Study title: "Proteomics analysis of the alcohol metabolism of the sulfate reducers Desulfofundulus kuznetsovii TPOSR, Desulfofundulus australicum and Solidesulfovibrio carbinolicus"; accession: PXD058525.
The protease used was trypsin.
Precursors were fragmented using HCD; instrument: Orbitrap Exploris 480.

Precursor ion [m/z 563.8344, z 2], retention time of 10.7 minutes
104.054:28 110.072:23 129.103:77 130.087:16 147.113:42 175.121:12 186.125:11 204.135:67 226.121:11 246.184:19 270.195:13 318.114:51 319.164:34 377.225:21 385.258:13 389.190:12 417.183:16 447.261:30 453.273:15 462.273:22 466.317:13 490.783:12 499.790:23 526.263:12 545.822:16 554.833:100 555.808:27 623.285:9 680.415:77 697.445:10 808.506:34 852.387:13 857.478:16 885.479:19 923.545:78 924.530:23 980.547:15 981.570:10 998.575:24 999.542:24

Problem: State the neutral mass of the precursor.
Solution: (m/z − 1.00728) × 2 = 1125.654 Da.

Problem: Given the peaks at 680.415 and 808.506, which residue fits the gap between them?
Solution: Peak-to-peak difference 128.091; matches lysine (K), residue mass 128.095.

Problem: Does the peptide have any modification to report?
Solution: None to report.

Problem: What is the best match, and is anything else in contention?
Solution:
* RLPVVDKDGK [99%]

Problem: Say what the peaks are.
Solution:
147.113 y1
204.135 y2
319.164 y3
447.261 y4
857.478 y8
270.195 b2
466.317 b4
680.415 b6
808.506 b7
923.545 b8
462.273 b8(2+)
490.783 b9(2+)
129.103 y1-H2O
130.087 y1-NH3
186.125 y2-H2O
453.273 b8-H2O(2+)
554.833 p-H2O(2+)